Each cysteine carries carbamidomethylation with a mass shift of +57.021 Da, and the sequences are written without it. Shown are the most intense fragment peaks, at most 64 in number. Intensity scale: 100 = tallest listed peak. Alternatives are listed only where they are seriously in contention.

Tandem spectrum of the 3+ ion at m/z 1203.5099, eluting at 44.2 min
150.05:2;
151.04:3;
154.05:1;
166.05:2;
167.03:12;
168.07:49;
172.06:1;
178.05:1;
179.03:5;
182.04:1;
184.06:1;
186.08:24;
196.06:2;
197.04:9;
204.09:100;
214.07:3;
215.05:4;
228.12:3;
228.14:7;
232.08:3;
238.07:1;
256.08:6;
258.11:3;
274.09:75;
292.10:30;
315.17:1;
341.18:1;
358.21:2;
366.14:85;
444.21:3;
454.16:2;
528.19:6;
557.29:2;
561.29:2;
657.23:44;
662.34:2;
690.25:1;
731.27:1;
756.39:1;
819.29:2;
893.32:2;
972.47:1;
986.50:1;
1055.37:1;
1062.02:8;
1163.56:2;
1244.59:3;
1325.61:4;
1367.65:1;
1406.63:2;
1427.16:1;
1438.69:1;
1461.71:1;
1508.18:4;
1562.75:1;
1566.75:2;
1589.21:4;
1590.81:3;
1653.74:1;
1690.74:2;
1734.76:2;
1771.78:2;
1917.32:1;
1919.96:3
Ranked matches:
#1 SVQEIQATFFYFTPNK, glycosylated (about 1687 Da of glycan, composition uncertain), taking the precursor as the M+2 isotope peak (probable)
Observed mass: 3607.508 Da
Marked peaks: 358.21 y3, 315.17 b3, 444.21 b4, 557.29 b5, 756.39 b7, 1461.71 b12, 1562.75 b13, 341.18 y3-NH3, 986.50 b9-H2O, 168.07 oxonium HexNAc-2H2O, 186.08 oxonium HexNAc-H2O, 204.09 oxonium HexNAc, 366.14 oxonium HexHexNAc, 528.19 oxonium Hex2HexNAc, 1062.02 Y1++, 1163.56 Y2++, 1244.59 Y3++, 1325.61 Y4++, 1406.63 Y5++, 1919.96 Y0, 258.11 internal QE

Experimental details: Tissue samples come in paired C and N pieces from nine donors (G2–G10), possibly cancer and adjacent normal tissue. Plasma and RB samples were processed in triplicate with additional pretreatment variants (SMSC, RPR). Conditions of this sample: material: serum. The protein sample was treated with trypsin for digestion. Fragmented by HCD.